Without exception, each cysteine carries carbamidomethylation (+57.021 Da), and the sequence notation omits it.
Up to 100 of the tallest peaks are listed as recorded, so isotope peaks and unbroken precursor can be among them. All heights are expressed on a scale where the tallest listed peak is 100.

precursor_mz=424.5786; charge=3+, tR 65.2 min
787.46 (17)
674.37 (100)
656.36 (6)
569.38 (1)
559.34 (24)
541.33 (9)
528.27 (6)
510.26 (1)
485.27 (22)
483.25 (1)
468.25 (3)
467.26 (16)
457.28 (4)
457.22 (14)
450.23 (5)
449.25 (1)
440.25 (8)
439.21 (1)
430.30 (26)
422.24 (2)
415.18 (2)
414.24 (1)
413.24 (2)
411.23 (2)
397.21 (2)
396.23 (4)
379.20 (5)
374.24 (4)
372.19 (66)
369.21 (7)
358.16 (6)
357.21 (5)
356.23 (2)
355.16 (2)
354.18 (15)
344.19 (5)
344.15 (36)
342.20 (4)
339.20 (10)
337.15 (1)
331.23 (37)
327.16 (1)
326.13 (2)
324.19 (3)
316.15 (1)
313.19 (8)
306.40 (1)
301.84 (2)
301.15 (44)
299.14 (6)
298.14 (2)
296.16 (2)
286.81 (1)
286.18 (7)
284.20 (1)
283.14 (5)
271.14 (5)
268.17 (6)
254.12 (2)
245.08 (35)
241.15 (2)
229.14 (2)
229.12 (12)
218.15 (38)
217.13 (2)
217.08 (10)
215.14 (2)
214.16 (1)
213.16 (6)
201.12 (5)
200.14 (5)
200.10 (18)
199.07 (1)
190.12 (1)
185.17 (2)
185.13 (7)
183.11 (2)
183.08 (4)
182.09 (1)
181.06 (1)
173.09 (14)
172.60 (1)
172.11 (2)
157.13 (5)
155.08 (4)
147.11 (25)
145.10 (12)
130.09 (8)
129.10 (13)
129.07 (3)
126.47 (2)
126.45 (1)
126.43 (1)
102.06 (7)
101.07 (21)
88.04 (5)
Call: TAQALIDEVLAK
Match confidence: 99%
Not ruled out: none close
Modified residues: none | Molecular formula: C56H98N14O19 | Calculated monoisotopic mass: 1270.7133 Da | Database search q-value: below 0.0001 | Protein match: Amidase domain-containing protein (SMACR_07005, A0A8S8ZT19) | Location: 493-504 | Organism: Sordaria macrospora
Ions assigned: 674.37 (y6), 372.19 (b4), 301.15 (b3), 218.15 (y2), 331.23 (y3), 344.15 (internal DEV), 245.08 (internal DE), 430.30 (y4), 147.11 (y1), 559.34 (y5), 485.27 (b5), 101.07 (imm. Q), 200.10 (internal AQ), 787.46 (y7), 467.26 (b5-H2O), 354.18 (b4-H2O), 173.09 (b2), 129.10 (y1-H2O), 229.12 (internal ID), 145.10 (a2), 217.08 (internal DE-CO), 541.33 (y5-H2O), 130.09 (y1-NH3), 313.19 (internal QAL), 185.13 (internal AL), 102.06 (imm. E), 358.16 (internal IDE), 213.16 (internal VL), 656.36 (y6-H2O), 200.14 (y2-H2O), 88.04 (imm. D), 201.12 (y2-NH3), 344.19 (a4), 157.13 (internal AL-CO), 271.14 (internal AQA), 283.14 (b3-H2O), 155.08 (b2-H2O), 342.20 (internal LID), 468.25 (b5-NH3), 355.16 (b4-NH3), 172.11 (internal AQ-CO), 185.17 (internal VL-CO), 326.13 (internal DEV-H2O), 413.24 (internal ALID), 284.20 (internal VLA), 214.16 (internal VL M+1)

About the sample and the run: Derived from Sordaria macrospora. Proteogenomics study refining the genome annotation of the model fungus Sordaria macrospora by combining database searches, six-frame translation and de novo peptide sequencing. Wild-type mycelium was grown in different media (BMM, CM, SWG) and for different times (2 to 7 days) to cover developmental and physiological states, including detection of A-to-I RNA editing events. Recorded for this sample: strain: R19027 (wild type); genotype: wild type; genome: PRJNA391581; material: mycelium; time: 7 days; medium: BMM liquid medium; method: trypsin digestion, pH 8. The proteins underwent trypsin digestion.